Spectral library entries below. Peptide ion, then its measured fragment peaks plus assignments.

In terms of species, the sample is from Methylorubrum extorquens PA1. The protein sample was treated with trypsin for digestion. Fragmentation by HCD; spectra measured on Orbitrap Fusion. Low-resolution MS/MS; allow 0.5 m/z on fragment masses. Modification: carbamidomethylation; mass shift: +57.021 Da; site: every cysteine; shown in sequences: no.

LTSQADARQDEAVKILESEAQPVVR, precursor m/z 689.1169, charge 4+
129.14: 287
152.23: 234
187.24: 273 [a2 or y3^2]
197.18: 130 [b2-H2O]
215.26: 448 [b2]
228.18: 210
463.15: 195
470.30: 497 [y4]
543.39: 156
570.25: 184
581.13: 133
598.65: 141 [y5]
637.55: 151
641.21: 140
652.02: 203
657.07: 149
662.19: 168
669.35: 245 [y6]
679.75: 159
680.51: 734
706.99: 258
708.13: 173
713.57: 358 [y19^3]
714.47: 181
770.20: 178 [y14^2]
775.96: 331
799.56: 146
834.61: 203 [y15^2]
841.49: 139
847.36: 999 [y23^3]
848.14: 209
874.12: 146
885.56: 132 [y8]
928.30: 140
1014.65: 232 [y9]
1036.30: 174
1127.65: 267 [y10]
1128.73: 151 [y10 iso1]
1171.61: 261
1240.60: 126 [y11 or b23^2]
Est. probability: 0.99